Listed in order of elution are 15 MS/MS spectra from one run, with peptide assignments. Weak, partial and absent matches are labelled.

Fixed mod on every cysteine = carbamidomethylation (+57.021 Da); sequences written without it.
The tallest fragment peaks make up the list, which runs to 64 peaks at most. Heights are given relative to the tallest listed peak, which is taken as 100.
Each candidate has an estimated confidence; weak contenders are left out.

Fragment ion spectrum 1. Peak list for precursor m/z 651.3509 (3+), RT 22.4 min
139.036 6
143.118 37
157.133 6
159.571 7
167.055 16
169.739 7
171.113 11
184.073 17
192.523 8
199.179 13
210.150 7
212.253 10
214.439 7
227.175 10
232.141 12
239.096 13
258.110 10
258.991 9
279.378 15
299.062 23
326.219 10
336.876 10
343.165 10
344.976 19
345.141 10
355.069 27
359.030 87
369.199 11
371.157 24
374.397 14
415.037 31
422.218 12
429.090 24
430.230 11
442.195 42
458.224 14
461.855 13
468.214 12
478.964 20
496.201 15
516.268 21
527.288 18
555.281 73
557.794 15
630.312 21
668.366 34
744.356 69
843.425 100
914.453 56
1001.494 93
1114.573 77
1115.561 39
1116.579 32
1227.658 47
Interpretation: GIPSGEAIILSAVNNFHGR
Probability correct: 99%
Modifications: none | Formula: C86H138N26O26 | Precursor error: +1.7 ppm | Stretches of unproven order: G1-I2, P3-I8, G18-R19
Identified fragments: 232.141 is y2+, 369.199 is y3+, 516.268 is y4+, 630.312 is y5+, 744.356 is y6+, 843.425 is y7+, 422.218 is y7++, 914.453 is y8+, 1001.494 is y9+, 1114.573 is y10+, 557.794 is y10++, 1227.658 is y11+, 171.113 is b2+, 143.118 is a2+, 199.179 is int(II-CO), 227.175 is int(II), 258.110 is int(GEA), 345.141 is int(SGEA), 371.157 is int(PSGE), 442.195 is int(PSGEA), 555.281 is int(PSGEAI)

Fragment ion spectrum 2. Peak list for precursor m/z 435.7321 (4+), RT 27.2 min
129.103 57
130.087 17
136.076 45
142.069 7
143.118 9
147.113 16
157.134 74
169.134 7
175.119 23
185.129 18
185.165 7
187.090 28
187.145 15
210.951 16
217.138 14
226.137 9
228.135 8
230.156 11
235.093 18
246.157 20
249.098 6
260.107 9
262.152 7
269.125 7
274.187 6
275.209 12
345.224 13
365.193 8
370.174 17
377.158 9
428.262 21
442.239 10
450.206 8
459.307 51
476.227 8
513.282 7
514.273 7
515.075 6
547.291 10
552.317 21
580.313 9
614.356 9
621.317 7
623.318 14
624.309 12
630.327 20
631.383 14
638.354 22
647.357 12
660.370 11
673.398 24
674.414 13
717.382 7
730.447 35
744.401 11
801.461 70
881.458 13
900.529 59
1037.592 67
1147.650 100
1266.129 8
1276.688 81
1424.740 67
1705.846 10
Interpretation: AIMMQQHVQVDGKVR
Probability correct: 99%
Modifications: none | Formula: C73H126N24O21S2 | Precursor error: +1.3 ppm | Stretches of unproven order: A1-I2, V10-D11, G12-K13
Identified fragments: 175.119 is y1+, 274.187 is y2+, 459.307 is y4+, 230.156 is y4++, 673.398 is y6+, 801.461 is y7+, 900.529 is y8+, 1037.592 is y9+, 647.357 is y11++, 1424.740 is y12+, 185.129 is b2+, 1276.688 is y11-NH3+, 638.354 is y11-H2O++, 157.134 is a2+, 228.135 is int(VQ), 260.107 is int(MQ), 365.193 is int(QHV)

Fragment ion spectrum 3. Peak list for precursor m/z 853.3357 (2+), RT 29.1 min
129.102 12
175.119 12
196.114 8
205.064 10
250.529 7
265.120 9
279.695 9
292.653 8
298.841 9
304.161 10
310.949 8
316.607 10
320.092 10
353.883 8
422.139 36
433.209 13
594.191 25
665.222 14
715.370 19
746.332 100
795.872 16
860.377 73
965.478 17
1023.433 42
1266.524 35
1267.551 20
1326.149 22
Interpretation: EYM(+15.99)GDAYNPTDEER
Probability correct: 99%
Modifications: oxidation on M3 | Formula: C70H100N18O30S | Precursor error: -0.3 ppm | Stretches of unproven order: E1-M3, G4-A6, P9-D11
Identified fragments: 175.119 is y1+, 304.161 is y2+, 433.209 is y3+, 746.332 is y6+, 860.377 is y7+, 1023.433 is y8+, 1266.524 is y11+, 422.139 is b3-H2O+, 594.191 is b5-H2O+, 665.222 is b6-H2O+, 265.120 is a2+, 205.064 is int(M(+15.99)G), 320.092 is int(M(+15.99)GD)

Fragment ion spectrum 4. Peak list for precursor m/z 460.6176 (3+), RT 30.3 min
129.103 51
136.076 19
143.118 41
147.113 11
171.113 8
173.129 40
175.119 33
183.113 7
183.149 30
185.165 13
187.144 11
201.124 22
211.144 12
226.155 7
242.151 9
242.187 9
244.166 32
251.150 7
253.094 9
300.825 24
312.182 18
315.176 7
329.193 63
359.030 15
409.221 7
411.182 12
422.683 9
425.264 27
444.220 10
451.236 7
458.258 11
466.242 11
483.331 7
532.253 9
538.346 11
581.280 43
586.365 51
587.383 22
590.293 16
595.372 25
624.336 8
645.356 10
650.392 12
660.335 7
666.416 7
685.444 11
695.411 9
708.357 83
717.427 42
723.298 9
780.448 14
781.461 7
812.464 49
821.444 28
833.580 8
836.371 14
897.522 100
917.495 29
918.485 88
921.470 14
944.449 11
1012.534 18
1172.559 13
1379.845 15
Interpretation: KAGIIPDVPKSVR
Probability correct: 90%
Modifications: none | Formula: C62H110N18O17 | Precursor error: +1.0 ppm | Stretches of unproven order: K1-I5, P6-D7, P9-V12
Identified fragments: 175.119 is y1+, 586.365 is y5+, 685.444 is y6+, 897.522 is y8+, 483.331 is b5+, 695.411 is b7+, 183.113 is b2-NH3+, 1379.845 is p+

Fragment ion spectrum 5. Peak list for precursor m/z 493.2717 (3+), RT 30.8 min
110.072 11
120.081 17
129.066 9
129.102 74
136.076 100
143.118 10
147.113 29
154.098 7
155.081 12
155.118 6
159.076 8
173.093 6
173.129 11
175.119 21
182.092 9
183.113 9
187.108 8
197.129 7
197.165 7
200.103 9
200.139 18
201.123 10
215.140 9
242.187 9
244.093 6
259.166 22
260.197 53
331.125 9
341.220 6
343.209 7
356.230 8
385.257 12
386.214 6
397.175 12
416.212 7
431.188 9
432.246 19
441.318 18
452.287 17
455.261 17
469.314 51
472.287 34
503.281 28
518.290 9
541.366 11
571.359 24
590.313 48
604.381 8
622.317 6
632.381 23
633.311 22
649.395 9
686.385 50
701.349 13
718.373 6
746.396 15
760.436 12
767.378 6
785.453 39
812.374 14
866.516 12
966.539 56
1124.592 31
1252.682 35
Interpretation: KLNIYQQSAGDLK
Probability correct: 99%
Modifications: none | Formula: C65H108N18O21 | Precursor error: -0.3 ppm | Stretches of unproven order: K1-L2, G10-D11
Identified fragments: 147.113 is y1+, 260.197 is y2+, 432.246 is y4+, 503.281 is y5+, 590.313 is y6+, 718.373 is y7+, 242.187 is b2+, 356.230 is b3+, 469.314 is b4+, 632.381 is b5+, 760.436 is b6+, 129.102 is y1-H2O+, 701.349 is y7-NH3+, 452.287 is b4-NH3+, 441.318 is a4+, 604.381 is a5+, 244.093 is int(AGD), 331.125 is int(SAGD), 341.220 is int(LNI), 136.076 is immonium Y

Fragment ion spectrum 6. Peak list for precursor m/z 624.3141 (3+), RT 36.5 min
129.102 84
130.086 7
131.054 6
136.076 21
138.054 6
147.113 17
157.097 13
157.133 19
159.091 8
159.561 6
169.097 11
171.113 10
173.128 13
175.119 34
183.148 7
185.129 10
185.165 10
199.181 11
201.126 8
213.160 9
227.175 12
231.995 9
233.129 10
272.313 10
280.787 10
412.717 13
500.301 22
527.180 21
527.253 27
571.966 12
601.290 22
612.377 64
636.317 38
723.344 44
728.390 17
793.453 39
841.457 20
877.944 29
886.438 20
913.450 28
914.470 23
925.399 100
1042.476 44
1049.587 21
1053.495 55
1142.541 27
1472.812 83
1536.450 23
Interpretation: VGSNYAILKSDSPYSNR
Probability correct: 90%
Modifications: none | Formula: C81H127N23O28 | Precursor error: -0.9 ppm | Stretches of unproven order: S3-L8, S10-D11, P13-N16
Identified fragments: 175.119 is y1+, 636.317 is y5+, 723.344 is y6+, 925.399 is y8+, 1053.495 is y9+, 527.253 is y9++, 886.438 is y16++, 157.097 is b2+, 129.102 is a2+, 136.076 is immonium Y

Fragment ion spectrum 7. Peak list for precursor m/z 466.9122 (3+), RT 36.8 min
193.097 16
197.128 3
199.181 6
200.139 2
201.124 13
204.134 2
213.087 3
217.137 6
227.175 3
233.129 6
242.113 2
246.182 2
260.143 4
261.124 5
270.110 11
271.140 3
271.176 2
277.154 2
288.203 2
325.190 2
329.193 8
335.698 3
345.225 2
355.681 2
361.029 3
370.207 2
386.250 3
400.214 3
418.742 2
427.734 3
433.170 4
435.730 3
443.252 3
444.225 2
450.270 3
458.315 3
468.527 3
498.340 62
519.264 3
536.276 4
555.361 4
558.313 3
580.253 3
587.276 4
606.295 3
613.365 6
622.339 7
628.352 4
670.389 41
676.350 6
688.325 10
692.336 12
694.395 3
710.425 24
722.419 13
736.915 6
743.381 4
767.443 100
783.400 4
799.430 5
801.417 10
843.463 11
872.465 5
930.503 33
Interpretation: DIVNGVLTSDTHK
Probability correct: 90%
Modifications: none | Formula: C59H99N17O22 | Precursor error: -0.2 ppm | Stretches of unproven order: D1-V3, N4-V6, S9-K13
Identified fragments: 587.276 is y5+, 688.325 is y6+, 801.417 is y7+, 536.276 is y10++, 242.113 is y4-NH3++, 783.400 is y7-H2O+, 201.124 is a2+

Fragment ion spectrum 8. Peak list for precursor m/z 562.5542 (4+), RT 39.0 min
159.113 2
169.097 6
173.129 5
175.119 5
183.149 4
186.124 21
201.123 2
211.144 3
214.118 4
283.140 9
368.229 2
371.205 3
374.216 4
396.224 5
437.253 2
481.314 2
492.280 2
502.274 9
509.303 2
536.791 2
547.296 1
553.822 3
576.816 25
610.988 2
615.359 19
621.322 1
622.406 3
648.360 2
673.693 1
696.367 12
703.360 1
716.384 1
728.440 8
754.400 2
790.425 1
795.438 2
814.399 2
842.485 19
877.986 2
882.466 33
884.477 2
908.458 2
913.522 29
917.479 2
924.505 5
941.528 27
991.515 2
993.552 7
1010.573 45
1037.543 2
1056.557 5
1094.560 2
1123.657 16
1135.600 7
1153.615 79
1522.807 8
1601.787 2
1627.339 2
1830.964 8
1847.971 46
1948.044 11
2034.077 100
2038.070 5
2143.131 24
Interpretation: NVSVPLDRVDPNGIRPTNQR
Probability correct: 90%
Modifications: none | Formula: C94H159N33O31 | Precursor error: -0.1 ppm | Stretches of unproven order: N1-V2, S3-V4, P5-D7, R8-D10, P11-N12, G13-T17, N18-Q19
Identified fragments: 175.119 is y1+, 941.528 is y8+, 576.816 is y10++, 1522.807 is y13+, 1847.971 is y16+, 924.505 is y16++, 2034.077 is y18+, 214.118 is b2+, 1830.964 is b17+, 610.988 is b17+++, 754.400 is y6-NH3+, 1037.543 is y9-H2O+, 1135.600 is y10-NH3+, 283.140 is b3-H2O+, 186.124 is a2+, 183.149 is int(PL-CO), 211.144 is int(PL), 371.205 is int(DRV), 696.367 is int(PLDRVD)

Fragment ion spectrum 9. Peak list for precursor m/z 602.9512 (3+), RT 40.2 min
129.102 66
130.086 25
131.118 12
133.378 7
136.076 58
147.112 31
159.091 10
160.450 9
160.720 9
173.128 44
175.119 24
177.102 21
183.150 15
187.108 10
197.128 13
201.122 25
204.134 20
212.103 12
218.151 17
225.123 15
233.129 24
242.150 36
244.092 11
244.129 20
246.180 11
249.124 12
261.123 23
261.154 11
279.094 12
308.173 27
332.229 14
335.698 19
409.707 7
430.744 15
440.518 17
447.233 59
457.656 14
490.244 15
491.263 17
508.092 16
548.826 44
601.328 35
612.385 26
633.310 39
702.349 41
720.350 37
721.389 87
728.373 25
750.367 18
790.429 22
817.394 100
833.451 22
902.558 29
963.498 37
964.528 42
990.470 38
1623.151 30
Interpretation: KDQFLQDDPSWGQSR
Probability correct: 90%
Modifications: none | Formula: C78H115N23O27 | Precursor error: -0.8 ppm | Stretches of unproven order: K1-D2, Q3-D8, G12-S14
Identified fragments: 175.119 is y1+, 447.233 is y4+, 633.310 is y5+, 720.350 is y6+, 817.394 is y7+, 244.129 is b2+, 159.091 is immonium W

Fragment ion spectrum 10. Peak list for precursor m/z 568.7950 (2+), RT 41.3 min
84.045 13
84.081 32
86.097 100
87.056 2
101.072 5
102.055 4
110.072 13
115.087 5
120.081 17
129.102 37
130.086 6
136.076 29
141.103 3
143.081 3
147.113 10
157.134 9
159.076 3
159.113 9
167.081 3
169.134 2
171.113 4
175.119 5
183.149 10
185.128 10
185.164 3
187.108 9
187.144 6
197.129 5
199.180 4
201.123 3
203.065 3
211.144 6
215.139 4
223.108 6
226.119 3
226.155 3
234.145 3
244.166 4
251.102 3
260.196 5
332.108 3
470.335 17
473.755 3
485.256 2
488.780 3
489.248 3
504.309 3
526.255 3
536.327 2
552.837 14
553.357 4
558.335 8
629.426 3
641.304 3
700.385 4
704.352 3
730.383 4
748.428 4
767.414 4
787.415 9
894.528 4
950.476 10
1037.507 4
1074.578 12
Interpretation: VSYSDDPLLK
Probability correct: 99%
Modifications: none | Formula: C51H81N11O18 | Precursor error: -0.6 ppm | Stretches of unproven order: P7-L8
Identified fragments: 147.113 is y1+, 260.196 is y2+, 470.335 is y4+, 700.385 is y6+, 787.415 is y7+, 950.476 is y8+, 1037.507 is y9+, 187.108 is b2+, 129.102 is y1-H2O+, 130.086 is y1-NH3+, 159.113 is a2+, 84.081 is immonium K-NH3, 86.097 is immonium L/I, 136.076 is immonium Y

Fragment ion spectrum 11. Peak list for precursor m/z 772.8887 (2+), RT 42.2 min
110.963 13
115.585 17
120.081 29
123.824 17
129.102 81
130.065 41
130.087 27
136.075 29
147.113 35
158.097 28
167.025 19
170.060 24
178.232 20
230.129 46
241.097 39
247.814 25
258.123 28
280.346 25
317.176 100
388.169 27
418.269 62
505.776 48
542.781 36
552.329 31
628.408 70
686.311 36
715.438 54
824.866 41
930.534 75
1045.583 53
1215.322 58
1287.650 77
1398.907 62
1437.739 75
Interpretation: WAENNTNSPLGTIK
Probability correct: 90%
Modifications: none | Formula: C67H105N19O23 | Precursor error: -0.1 ppm | Stretches of unproven order: W1-A2, E3-N5, T6-N7, P9-L10, G11-I13
Identified fragments: 147.113 is y1+, 418.269 is y4+, 628.408 is y6+, 715.438 is y7+, 930.534 is y9+, 1287.650 is y12+, 258.123 is b2+, 129.102 is y1-H2O+, 130.087 is y1-NH3+, 230.129 is a2+

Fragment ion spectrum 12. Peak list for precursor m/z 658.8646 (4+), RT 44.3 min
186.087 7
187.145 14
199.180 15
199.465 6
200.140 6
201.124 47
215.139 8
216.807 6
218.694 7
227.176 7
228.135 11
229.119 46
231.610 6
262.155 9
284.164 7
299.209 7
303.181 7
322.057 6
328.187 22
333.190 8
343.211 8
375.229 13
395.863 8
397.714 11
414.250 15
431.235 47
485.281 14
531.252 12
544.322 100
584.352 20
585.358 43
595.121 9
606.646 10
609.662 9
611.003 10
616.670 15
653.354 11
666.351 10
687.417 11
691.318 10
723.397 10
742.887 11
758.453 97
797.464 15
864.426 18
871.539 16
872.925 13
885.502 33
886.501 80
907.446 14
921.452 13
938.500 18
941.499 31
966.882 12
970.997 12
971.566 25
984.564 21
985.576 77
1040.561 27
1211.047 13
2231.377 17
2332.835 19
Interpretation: KGISHAAEVFHNKDLNLTLIQQR
Probability correct: 99%
Modifications: none | Formula: C116H190N36O34 | Precursor error: +1.8 ppm | Stretches of unproven order: K1-I3, S4-H5, V9-F10, H11-L15, T18-L19, Q22-R23
Identified fragments: 303.181 is y2+, 431.235 is y3+, 544.322 is y4+, 758.453 is y6+, 871.539 is y7+, 985.576 is y8+, 299.209 is b3+, 262.155 is b5++, 333.190 is b7++, 397.714 is b8++, 1040.561 is b10+, 872.925 is b16-NH3++

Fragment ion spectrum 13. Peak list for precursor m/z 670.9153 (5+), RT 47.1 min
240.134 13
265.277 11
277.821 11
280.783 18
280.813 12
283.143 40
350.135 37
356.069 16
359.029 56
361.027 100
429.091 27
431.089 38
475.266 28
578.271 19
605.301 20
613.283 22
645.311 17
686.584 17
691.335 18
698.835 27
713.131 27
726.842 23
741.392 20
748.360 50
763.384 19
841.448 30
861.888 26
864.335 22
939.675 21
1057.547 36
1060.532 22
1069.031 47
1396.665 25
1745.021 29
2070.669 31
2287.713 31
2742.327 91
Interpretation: YGEVCPANWHPGDETIKPSPEASKEYFNK
Probability correct: 60%
Other possibilities: none of these, 40%
Identified fragments: 1396.665 is y12+, 698.835 is y12++, 1069.031 is y19++, 2742.327 is y24+, 350.135 is b3+, 1060.532 is y19-NH3++, 283.143 is int(PAN), 613.283 is int(PGDETI)

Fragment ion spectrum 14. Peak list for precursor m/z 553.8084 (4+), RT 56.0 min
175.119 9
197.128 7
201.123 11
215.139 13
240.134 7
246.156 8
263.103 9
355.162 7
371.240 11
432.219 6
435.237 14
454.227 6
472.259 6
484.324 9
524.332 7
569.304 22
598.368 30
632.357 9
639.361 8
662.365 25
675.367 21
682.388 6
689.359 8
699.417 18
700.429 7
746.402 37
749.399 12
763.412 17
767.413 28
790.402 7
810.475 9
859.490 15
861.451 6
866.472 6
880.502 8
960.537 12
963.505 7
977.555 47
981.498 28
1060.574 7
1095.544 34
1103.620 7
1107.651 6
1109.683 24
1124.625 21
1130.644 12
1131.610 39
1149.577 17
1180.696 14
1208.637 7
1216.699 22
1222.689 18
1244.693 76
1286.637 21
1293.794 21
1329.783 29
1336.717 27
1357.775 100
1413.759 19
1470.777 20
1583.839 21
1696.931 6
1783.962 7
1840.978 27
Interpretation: KIPLRSDPTVDNLTNLIM(+15.99)R
Probability correct: 90%
Modifications: oxidation on M18 | Formula: C95H166N28O30S | Precursor error: -0.0 ppm | Stretches of unproven order: K1-D7, P8-V10, N15-L16, I17-M18
Identified fragments: 175.119 is y1+, 435.237 is y3+, 662.365 is y5+, 763.412 is y6+, 810.475 is b7+, 1107.651 is b10+, 1222.689 is b11+, 1336.717 is b12+, 371.240 is y3-CH4SO+, 484.324 is y4-CH4SO+, 598.368 is y5-CH4SO+, 699.417 is y6-CH4SO+, 767.413 is b14-NH3++
Looks chimeric with: FDLGSLLALHGEGSTEEKGKK (4+, m/z 554.79): 263.103 is b2+, 746.402 is b7+, 963.505 is y9+, 1149.577 is y11+, 1286.637 is y12+, 1583.839 is y15+, 1696.931 is y16+, 1783.962 is y17+, 1840.978 is y18+

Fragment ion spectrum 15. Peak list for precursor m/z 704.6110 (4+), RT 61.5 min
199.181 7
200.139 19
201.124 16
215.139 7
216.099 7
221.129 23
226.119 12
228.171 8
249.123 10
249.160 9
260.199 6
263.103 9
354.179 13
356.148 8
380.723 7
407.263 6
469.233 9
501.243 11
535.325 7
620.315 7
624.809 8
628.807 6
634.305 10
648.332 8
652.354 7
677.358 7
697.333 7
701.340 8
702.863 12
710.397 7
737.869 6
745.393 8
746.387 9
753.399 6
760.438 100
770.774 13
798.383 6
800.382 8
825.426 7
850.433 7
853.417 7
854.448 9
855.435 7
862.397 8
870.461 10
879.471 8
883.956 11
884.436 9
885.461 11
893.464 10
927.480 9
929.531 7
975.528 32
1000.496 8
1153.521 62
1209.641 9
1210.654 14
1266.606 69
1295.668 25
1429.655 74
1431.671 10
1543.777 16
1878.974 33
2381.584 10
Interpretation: SGKASHETPEEIYLGQLSQPQQFLK
Probability correct: 90%
Modifications: none | Formula: C125H195N33O41 | Precursor error: -1.4 ppm | Stretches of unproven order: S1-E7, P9-E11, L14-G15, Q16-L17, S18-Q19, P20-Q21, L24-K25
Identified fragments: 260.199 is y2+, 407.263 is y3+, 535.325 is y4+, 760.438 is y6+, 380.723 is y6++, 975.528 is y8+, 697.333 is b7+, 798.383 is b8+, 1153.521 is b11+, 1266.606 is b12+, 1429.655 is b13+, 800.382 is b15++, 200.139 is int(KA), 201.124 is int(LS), 216.099 is int(SQ), 226.119 is int(QP), 354.179 is int(QPQ), 356.148 is int(PEE), 469.233 is int(PEEI)

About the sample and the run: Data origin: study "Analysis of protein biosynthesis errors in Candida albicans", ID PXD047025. Sample: Candida albicans. Experimental condition: strain: T0; genotype: wild type; material: cells; medium: YPD; time: exponential phase (OD 1.0-1.5). The digest was prepared with trypsin. The measurements were made on Q Exactive.